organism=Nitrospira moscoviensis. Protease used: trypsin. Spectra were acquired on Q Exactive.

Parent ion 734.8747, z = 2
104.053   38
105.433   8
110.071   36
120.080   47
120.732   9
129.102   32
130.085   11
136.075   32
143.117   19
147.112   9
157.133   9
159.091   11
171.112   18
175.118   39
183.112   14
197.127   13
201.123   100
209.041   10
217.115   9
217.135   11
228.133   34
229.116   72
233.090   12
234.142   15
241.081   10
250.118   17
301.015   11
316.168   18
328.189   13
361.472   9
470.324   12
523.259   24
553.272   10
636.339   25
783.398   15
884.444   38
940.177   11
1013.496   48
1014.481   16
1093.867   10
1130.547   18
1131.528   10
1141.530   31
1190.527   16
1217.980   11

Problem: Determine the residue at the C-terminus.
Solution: R (arginine).

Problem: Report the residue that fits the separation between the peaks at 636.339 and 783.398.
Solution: A difference of 147.059 is observed; it matches phenylalanine (F), residue mass 147.068.

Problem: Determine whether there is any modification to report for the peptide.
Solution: None to report.

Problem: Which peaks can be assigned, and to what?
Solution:
175.118,y1+ +R
523.259,y4+ +NAY
636.339,y5+ +L
783.398,y6+ +F
884.444,y7+ +T
1013.496,y8+ +E
229.116,b2+ +DL
328.189,b3+ +V
201.123,a2+
228.133,internal-VQ
120.080,immonium F
136.075,immonium Y

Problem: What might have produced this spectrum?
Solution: DLVQETFLNAYR, 99%

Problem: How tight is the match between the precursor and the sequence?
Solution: Expected m/z 734.8752; deviation -0.6 ppm.

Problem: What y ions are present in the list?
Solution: y1, y4, y5, y6, y7 and y8.

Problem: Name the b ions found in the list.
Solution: b2 and b3.

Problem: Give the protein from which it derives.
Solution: Putative RNA polymerase sigma-E factor (Sigma-24) (NITMOv2_4588, A0A0K2GJ48), residues 50 to 61.